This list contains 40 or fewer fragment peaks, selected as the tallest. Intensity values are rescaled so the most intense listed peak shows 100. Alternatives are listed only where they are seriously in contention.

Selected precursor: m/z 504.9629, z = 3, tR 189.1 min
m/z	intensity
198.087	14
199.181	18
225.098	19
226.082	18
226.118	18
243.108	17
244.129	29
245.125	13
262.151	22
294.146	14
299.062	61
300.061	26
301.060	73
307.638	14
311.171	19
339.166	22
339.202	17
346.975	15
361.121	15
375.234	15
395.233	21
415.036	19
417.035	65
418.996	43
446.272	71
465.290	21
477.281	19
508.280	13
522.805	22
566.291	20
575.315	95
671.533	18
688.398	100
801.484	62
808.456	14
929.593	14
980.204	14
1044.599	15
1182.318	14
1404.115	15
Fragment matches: 225.098 (b2-H2O) | 226.082 (b2-NH3) | 243.108 (b2) | 244.129 (internal DK) | 245.125 (y2-NH3) | 262.151 (y2) | 339.166 (b3-NH3) | 375.234 (y3) | 446.272 (y4) | 465.290 (y8++) | 522.805 (y9++) | 566.291 (b5-H2O) | 575.315 (y5) | 688.398 (y6) | 801.484 (y7) | 808.456 (b7-NH3) | 1044.599 (y9)
Sequence: QNILDKLLEAISR
Chance of being right: 0.99
Mods: none | Elemental formula: C66H117N19O21 | Explained intensity: 51% | Backbone bonds with an ion: 9 of 12 | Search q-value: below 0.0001 | Protein's organism: Chlorobaculum tepidum | Neutral mass: 1511.867 Da | Order not fixed by the main ion series: Q1-N2, S12-R13

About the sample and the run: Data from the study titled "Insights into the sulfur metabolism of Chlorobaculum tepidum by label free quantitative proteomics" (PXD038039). Biological source: Chlorobaculum tepidum TLS. Sample details: material: whole cell lysate; time: 40 hours post incubation. Peptides were produced with trypsin as the protease. The technique used to fragment the peptides was HCD.